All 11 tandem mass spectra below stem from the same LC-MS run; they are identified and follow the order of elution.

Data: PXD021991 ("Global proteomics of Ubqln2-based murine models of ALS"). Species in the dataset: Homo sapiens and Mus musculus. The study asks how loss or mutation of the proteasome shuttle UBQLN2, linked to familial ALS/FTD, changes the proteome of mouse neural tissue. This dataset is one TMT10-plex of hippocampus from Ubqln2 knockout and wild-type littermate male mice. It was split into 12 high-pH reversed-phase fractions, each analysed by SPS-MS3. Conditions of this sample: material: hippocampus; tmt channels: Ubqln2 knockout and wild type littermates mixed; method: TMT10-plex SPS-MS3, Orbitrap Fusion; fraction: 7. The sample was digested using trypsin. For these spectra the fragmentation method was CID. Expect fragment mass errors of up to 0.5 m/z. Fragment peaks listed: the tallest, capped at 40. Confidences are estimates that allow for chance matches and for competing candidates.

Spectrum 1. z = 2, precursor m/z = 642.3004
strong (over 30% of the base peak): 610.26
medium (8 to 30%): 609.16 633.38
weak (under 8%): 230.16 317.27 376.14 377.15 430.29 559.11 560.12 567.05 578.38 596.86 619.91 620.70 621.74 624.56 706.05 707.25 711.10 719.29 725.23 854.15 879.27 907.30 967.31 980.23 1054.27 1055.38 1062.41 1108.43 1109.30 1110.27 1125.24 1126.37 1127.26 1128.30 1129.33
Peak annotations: 725.23 is y5, 854.15 is y6 +E, 967.31 is y7 +I, 317.27 is b1 +(+229.16)-S, 559.11 is b3 +IE, 719.29 is b4 +C(+57.02), 1109.30 is b7 +C(+57.02)TE, 633.38 is precursor-H2O 2+, 560.12 is b3 isotope, 1110.27 is b7 isotope
Peptide: (+229.16)-SIEC(+57.02)C(+57.02)TER (prob. 0.90)
Explained intensity: 19%
Bond coverage: 5 of 7

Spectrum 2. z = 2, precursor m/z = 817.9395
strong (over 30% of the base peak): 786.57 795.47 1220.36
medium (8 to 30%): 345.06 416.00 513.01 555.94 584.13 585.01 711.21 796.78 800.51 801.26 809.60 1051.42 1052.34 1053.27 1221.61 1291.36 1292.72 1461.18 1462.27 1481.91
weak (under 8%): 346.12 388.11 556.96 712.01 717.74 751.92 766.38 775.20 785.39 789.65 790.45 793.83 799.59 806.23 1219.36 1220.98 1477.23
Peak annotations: 1051.42 is y11, 1219.36 is y13 +PA, 345.06 is b1 +(+229.16)-D, 416.00 is b2 +A, 513.01 is b3 +P, 584.13 is b4 +A, 795.47 is b7 +PGG, 388.11 is a2
Peptide: (+229.16)-DAPAPGGPGPVLSDR (prob. 0.90)
Explained intensity: 24%
Bond coverage: 5 of 14
Species: Mus musculus

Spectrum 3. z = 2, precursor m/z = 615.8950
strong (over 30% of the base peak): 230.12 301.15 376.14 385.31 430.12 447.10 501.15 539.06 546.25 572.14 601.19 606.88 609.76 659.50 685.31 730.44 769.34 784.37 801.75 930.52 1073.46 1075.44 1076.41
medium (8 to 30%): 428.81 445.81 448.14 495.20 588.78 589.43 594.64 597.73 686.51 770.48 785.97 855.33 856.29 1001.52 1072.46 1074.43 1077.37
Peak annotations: 376.14 is y1 +K(+229.16), 447.10 is y2 +A, 546.25 is y3 +V, 659.50 is y4 +L, 730.44 is y5 +A, 930.52 is y7 +EA, 301.15 is b1 +(+229.16)-A, 430.12 is b2 +E, 501.15 is b3 +A, 572.14 is b4 +A, 685.31 is b5 +L, 784.37 is b6 +V, 855.33 is b7 +A, 606.88 is precursor-H2O 2+, 448.14 is y2 isotope
Peptide: (+229.16)-AEAALVAK(+229.16) (prob. 0.99)
Explained intensity: 51%
Bond coverage: 7 of 7

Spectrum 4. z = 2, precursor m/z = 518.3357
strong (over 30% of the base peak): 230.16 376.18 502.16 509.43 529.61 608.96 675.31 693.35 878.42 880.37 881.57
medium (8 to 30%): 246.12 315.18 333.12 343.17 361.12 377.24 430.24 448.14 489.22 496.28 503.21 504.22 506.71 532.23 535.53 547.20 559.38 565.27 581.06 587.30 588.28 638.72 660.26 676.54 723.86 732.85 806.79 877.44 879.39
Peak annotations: 246.12 is y2 +AR, 693.35 is y6, 315.18 is a1, 343.17 is y3 or b1, 509.43 is precursor-H2O 2+
Peptide: (+229.16)-LRPPPAR (prob. 0.85)
Explained intensity: 18%
Bond coverage: 2 of 6

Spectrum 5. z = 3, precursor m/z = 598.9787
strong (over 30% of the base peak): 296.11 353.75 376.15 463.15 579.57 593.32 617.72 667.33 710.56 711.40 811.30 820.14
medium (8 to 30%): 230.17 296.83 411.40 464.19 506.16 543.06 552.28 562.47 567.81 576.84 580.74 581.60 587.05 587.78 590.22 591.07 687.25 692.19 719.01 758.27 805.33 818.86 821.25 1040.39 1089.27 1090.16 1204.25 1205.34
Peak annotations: 296.11 is y4 2+, 353.75 is y5 2+ +D, 411.40 is y6 2+ +D, 590.22 is y10 2+, 719.01 is y13 2+ +AVS, 687.25 is b5, 758.27 is b6 +A, 811.30 is b13 2+, 593.32 is precursor-H2O 3+
Peptide: (+229.16)-EAVSAASEDDIFRR (prob. 0.98)
Explained intensity: 29%
Bond coverage: 8 of 13

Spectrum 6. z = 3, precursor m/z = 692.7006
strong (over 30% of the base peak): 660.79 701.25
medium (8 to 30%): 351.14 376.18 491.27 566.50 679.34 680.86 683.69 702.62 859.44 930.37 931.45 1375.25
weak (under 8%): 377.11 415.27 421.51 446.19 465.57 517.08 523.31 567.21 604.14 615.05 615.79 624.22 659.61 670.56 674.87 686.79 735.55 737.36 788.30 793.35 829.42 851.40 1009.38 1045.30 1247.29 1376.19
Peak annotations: 376.18 is y1 +K(+229.16), 491.27 is y2 +D, 604.14 is y3 +L, 701.25 is y4 +P, 351.14 is y4 2+, 829.42 is y5 +Q, 415.27 is y5 2+, 788.30 is b5, 859.44 is b6 +A, 930.37 is b7 +A, 465.57 is b7 2+, 1045.30 is b8 +D, 523.31 is b8 2+, 566.50 is b9 2+ +S, 1247.29 is b10 +D, 624.22 is b10 2+, 793.35 is b13 2+ +QPL, 679.34 is b11-H2O 2+, 377.11 is y1 isotope
Peptide: (+229.16)-TELNTAADSDQPLDK(+229.16) (prob. 0.99)
Explained intensity: 44%
Bond coverage: 10 of 14
Species: Mus musculus

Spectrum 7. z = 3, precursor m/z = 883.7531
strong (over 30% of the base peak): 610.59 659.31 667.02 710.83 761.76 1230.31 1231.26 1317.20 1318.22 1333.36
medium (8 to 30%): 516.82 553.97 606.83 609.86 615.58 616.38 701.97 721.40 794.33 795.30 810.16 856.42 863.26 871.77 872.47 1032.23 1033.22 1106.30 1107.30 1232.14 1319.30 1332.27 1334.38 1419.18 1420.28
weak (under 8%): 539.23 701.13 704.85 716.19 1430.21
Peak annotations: 704.85 is y6, 1032.23 is y9 +PTE, 516.82 is y9 2+, 1230.31 is y11 +PT, 615.58 is y11 2+, 1317.20 is y12 +S, 659.31 is y12 2+, 1430.21 is y13 +L, 716.19 is y13 2+, 794.33 is b5, 1106.30 is b8 +SPQ, 710.83 is b11 2+ +LLS, 606.83 is y11-H2O 2+, 863.26 is b6-H2O, 701.13 is b11-H2O 2+, 795.30 is b5 isotope, 1033.22 is y9 isotope
Peptide: (+229.16)-QSYGESPQLLSPTPTEGDQDDR (prob. 0.90)
Explained intensity: 43%
Bond coverage: 7 of 21

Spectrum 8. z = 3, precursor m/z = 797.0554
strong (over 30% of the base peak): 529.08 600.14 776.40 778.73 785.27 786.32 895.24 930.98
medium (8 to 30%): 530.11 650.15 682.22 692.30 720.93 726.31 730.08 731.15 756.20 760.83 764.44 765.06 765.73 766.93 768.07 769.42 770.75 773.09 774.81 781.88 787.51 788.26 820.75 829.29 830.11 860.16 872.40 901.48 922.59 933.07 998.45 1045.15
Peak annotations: 529.08 is y5, 600.14 is y6 +A, 860.16 is y8 +EM, 1045.15 is y11 +GGA, 682.22 is b4, 769.42 is b5 +S, 895.24 is b16 2+, 930.98 is b17 2+ +A, 720.93 is b13-H2O 2+, 530.11 is y5 isotope
Peptide: (+229.16)-EPLLSSSENGTGGAEMAPADAR (prob. 0.90)
Explained intensity: 36%
Bond coverage: 6 of 21
Species: Mus musculus

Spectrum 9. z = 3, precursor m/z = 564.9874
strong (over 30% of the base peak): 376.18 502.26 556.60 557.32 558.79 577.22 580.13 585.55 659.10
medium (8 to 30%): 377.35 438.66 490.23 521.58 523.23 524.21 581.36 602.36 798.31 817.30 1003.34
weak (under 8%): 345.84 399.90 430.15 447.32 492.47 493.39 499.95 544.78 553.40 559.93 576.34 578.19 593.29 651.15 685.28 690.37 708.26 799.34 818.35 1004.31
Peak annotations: 376.18 is y1 +K(+229.16), 490.23 is y2 +N, 577.22 is y3 +S, 690.37 is y4 +I, 345.84 is y4 2+, 438.66 is y5 2+ +W, 817.30 is b5, 1003.34 is b6 +W, 502.26 is b6 2+, 558.79 is b7 2+ +I, 602.36 is b8 2+ +S, 659.10 is b9 2+ +N, 593.29 is b8-H2O 2+, 523.23 is y7-NH3 2+ or y7-H2O 2+, 377.35 is y1 isotope, 578.19 is y3 isotope, 818.35 is b5 isotope, 1004.31 is b6 isotope
Peptide: (+229.16)-QLC(+57.02)SVWISNK(+229.16) (prob. 0.98)
Explained intensity: 55%
Bond coverage: 5 of 9

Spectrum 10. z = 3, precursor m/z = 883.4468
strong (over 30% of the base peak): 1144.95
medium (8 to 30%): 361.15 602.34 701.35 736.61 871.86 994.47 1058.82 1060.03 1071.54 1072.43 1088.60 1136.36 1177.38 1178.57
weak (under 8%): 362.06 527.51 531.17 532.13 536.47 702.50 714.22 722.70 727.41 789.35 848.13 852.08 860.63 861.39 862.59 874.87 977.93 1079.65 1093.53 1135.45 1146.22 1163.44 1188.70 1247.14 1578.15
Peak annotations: 361.15 is y3 +SVR, 531.17 is y5 +GI, 1071.54 is y11, 536.47 is y11 2+, 736.61 is y15 2+, 602.34 is b3 +(+229.16)-C(+57.02)LV, 701.35 is b4 +V, 861.39 is b5 +C(+57.02), 1177.38 is b8 +DSN, 789.35 is b12 2+, 1144.95 is b20 2+, 727.41 is y15-H2O 2+, 722.70 is b11-H2O 2+, 1135.45 is b20-H2O 2+, 702.50 is b4 isotope
Peptide: (+229.16)-C(+57.02)LVVC(+57.02)DSNPTSDPTGTALGISVR (prob. 0.90)
Explained intensity: 53%
Bond coverage: 7 of 22

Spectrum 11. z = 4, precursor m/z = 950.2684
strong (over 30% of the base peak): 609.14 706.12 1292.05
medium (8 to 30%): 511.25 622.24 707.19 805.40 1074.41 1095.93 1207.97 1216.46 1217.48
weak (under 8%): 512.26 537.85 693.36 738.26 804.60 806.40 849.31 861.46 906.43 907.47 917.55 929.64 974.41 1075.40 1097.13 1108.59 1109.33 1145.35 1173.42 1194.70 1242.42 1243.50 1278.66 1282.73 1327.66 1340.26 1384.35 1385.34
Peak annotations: 738.26 is y8, 906.43 is y10 +PA, 1074.41 is y12 +PA, 537.85 is y12 2+, 1242.42 is y14 +PA, 622.24 is y14 2+, 706.12 is y16 2+ +PA, 805.40 is y18 2+ +PT, 861.46 is y19 2+ +L, 1108.59 is y24 2+, 1207.97 is y26 2+ +PT, 1292.05 is y28 2+ +PA, 511.25 is b3 +(+229.16)-APL, 849.31 is b7, 1216.46 is b11, 609.14 is b11 2+, 1095.93 is b21 2+, 1194.70 is b23 2+ +PT, 1278.66 is b25 2+ +PA, 512.26 is b3 isotope, 1075.40 is y12 isotope, 1217.48 is b11 isotope
Peptide: (+229.16)-APLPPSGPAQAPAPTPAPTQLPTPAPAPAPAPASGPGPR (prob. 0.90)
Explained intensity: 81%
Bond coverage: 12 of 38
Species: Mus musculus